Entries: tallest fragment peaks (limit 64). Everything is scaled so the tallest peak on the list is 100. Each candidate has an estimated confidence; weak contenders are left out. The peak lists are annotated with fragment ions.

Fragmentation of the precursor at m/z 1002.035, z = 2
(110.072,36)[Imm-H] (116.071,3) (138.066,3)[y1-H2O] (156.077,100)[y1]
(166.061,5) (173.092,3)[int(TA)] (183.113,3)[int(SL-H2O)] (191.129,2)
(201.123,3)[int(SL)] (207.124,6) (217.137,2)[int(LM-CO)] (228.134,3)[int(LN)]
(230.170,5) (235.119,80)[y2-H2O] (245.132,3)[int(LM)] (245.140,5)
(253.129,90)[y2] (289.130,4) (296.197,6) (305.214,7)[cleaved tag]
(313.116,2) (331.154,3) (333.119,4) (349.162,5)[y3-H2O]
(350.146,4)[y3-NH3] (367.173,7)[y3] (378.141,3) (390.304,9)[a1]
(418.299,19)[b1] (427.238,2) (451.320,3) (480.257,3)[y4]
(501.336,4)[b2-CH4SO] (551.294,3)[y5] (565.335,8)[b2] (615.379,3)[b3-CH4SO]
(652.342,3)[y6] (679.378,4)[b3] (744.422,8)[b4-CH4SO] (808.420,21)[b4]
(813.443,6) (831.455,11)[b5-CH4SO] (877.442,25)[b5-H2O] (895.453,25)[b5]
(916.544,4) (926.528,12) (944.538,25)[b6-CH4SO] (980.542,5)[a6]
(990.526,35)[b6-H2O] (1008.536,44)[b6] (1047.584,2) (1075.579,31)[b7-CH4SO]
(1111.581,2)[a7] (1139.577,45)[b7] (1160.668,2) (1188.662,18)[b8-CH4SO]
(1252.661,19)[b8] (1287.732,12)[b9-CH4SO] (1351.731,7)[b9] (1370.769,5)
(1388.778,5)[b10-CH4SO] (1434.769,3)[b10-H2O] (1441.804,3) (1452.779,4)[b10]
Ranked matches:
* [+304.2071]-LM[+15.9949]NESLMLVTALNPH | near certain
PTMs: a TMTpro tag on the N-terminus and oxidation on M2
Calculated mass: 2002.0552 Da
Share of listed intensity explained: 90%
Bonds covered: 14 of 14
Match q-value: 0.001
Protein match: Fumarate hydratase, mitochondrial (FH, P07954)
Position in protein: 448-462
Observed mass: 2002.055 Da

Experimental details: The origin of the sample is Homo sapiens. Proteins were digested with trypsin. Note that the instrument was Q Exactive HF-X. These are deconvoluted peaks, so an ion of higher charge, the precursor included, can appear at its 1+ m/z.